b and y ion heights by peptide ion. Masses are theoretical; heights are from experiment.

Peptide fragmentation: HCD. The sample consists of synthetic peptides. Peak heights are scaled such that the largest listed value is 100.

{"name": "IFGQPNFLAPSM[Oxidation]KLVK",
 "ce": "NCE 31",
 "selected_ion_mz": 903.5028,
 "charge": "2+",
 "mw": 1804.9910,
 "msms": [[147.11,20,"y1"],[246.18,5,"y2"],[261.16,100,"b2"],[318.18,25,"b3"],[359.27,5,"y3"],[446.24,18,"b4"],[487.36,5,"y4"],[543.29,20,"b5"],[575.34,3,"y10++"],[632.36,3,"y11++"],[634.40,3,"y5"],[657.34,4,"b6"],[680.89,39,"y12++"],[721.43,4,"y6"],[773.43,4,"y14++"],[804.40,5,"b7"],[818.48,83,"y7"],[846.96,4,"y15++"],[889.52,52,"y8"],[917.49,4,"b8"],[988.53,3,"b9"],[1002.60,23,"y9"],[1149.67,11,"y10"],[1263.71,8,"y11"],[1360.77,76,"y12"]]}

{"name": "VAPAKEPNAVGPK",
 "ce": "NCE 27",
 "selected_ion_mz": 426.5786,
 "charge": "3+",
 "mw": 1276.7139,
 "msms": [[147.11,10,"y1"],[171.11,27,"b2"],[244.17,5,"y2"],[301.19,10,"y3"],[341.70,2,"y7++"],[400.26,6,"y4"],[404.22,2,"b8++"],[470.27,22,"y9++"],[471.29,4,"y5"],[505.79,17,"y10++"],[554.31,100,"y11++"],[589.83,18,"y12++"],[682.39,32,"y7"],[811.43,14,"y8"],[939.53,8,"y9"],[1010.56,6,"y10"]]}

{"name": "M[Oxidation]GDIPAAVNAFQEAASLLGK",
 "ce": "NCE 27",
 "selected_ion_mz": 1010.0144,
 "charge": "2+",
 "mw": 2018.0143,
 "msms": [[147.11,4,"y1"],[204.13,10,"y2"],[205.06,30,"b2"],[317.22,6,"y3"],[320.09,92,"b3"],[433.18,46,"b4"],[517.33,11,"y5"],[588.37,9,"y6"],[601.27,6,"b6"],[659.41,7,"y7"],[672.30,12,"b7"],[771.37,11,"b8"],[788.45,9,"y8"],[793.93,80,"y16++"],[885.41,5,"b9"],[916.51,7,"y9"],[1063.58,11,"y10"],[1134.62,9,"y11"],[1248.66,34,"y12"],[1347.73,21,"y13"],[1418.76,16,"y14"],[1489.80,10,"y15"],[1586.85,100,"y16"]]}

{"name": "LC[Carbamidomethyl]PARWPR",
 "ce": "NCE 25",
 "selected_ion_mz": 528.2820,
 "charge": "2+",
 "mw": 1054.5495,
 "msms": [[175.12,32,"y1"],[272.17,13,"y2"],[274.12,98,"b2"],[391.72,100,"y6++"],[458.25,38,"y3"],[471.74,28,"y7++"],[598.31,16,"b5"],[782.44,70,"y6"],[784.39,11,"b6"]]}

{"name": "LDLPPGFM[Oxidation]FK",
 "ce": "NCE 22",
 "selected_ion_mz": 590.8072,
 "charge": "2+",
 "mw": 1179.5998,
 "msms": [[147.11,1,"y1"],[229.12,15,"b2"],[294.18,1,"y2"],[342.20,22,"b3"],[371.68,1,"y6++"],[420.21,100,"y7++"],[439.26,5,"b4"],[441.22,1,"y3"],[476.75,28,"y8++"],[534.27,1,"y9++"],[536.31,1,"b5"],[588.29,1,"y4"],[593.33,1,"b6"],[645.31,1,"y5"],[740.40,1,"b7"],[742.36,28,"y6"],[839.41,67,"y7"],[887.43,1,"b8"],[952.50,4,"y8"],[1034.50,1,"b9"],[1067.52,2,"y9"]]}

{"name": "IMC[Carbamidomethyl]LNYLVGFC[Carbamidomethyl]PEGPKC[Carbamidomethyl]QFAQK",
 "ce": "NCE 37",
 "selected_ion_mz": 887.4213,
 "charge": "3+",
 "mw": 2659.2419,
 "msms": [[147.11,50,"y1"],[245.13,51,"b2"],[275.17,23,"y2"],[346.21,24,"y3"],[405.16,100,"b3"],[493.28,25,"y4"],[532.27,17,"y9++"],[621.34,13,"y5"],[645.32,28,"y11++"],[781.37,24,"y6"],[795.35,14,"b6"],[827.38,13,"y14++"],[909.46,17,"y7"],[1006.51,39,"y8"],[1063.54,67,"y9"],[1064.53,42,"b9"],[1289.63,80,"y11"],[1449.66,22,"y12"],[1653.75,17,"y14"],[1654.74,24,"b14"]]}

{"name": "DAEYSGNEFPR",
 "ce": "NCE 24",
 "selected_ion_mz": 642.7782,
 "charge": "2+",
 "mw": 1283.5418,
 "msms": [[175.12,3,"y1"],[187.07,53,"b2"],[272.17,31,"y2"],[316.11,74,"b3"],[403.69,4,"y7++"],[419.24,17,"y3"],[479.18,13,"b4"],[485.22,10,"y8++"],[548.28,8,"y4"],[549.75,6,"y9++"],[566.21,7,"b5"],[585.26,1,"y10++"],[623.23,1,"b6"],[662.33,8,"y5"],[719.35,50,"y6"],[737.27,1,"b7"],[806.38,100,"y7"],[866.32,4,"b8"],[969.44,75,"y8"],[1013.38,2,"b9"],[1098.49,13,"y9"],[1110.44,1,"b10"]]}

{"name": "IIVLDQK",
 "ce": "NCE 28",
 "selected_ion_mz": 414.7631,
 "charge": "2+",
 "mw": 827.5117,
 "msms": [[147.11,28,"y1"],[227.18,27,"b2"],[275.17,21,"y2"],[390.20,15,"y3"],[503.28,25,"y4"],[602.35,100,"y5"],[715.43,18,"y6"]]}

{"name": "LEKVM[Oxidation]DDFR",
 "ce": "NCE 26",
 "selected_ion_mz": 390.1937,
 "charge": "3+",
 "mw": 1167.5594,
 "msms": [[175.12,7,"y1"],[243.13,6,"b2"],[322.19,100,"y2"],[350.14,1,"y5++"],[399.68,4,"y6++"],[437.21,13,"y3"],[463.72,51,"y7++"],[470.30,1,"b4"],[528.24,77,"y8++"],[552.24,22,"y4"],[699.28,34,"y5"],[798.35,40,"y6"]]}

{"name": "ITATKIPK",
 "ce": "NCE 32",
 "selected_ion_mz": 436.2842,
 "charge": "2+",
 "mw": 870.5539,
 "msms": [[147.11,14,"y1"],[215.14,51,"b2"],[244.17,90,"y2"],[286.18,1,"b3"],[293.70,5,"y5++"],[329.22,20,"y6++"],[357.25,23,"y3"],[379.74,58,"y7++"],[387.22,5,"b4"],[485.34,10,"y4"],[515.32,100,"b5"],[586.39,35,"y5"],[628.40,9,"b6"],[657.43,98,"y6"],[758.48,90,"y7"]]}

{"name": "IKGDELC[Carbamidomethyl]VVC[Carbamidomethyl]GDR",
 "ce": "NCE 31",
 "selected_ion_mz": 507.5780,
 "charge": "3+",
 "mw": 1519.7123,
 "msms": [[175.12,27,"y1"],[242.19,4,"b2"],[254.10,10,"y4++"],[303.64,11,"y5++"],[347.17,23,"y3"],[408.70,5,"b7++"],[458.23,3,"b8++"],[507.20,100,"y4"],[507.77,47,"b9++"],[543.28,16,"b5"],[606.27,82,"y5"],[656.36,20,"b6"],[704.32,9,"y12++"],[705.33,36,"y6"],[816.39,33,"b7"],[865.37,11,"y7"],[915.46,27,"b8"],[1014.53,2,"b9"]]}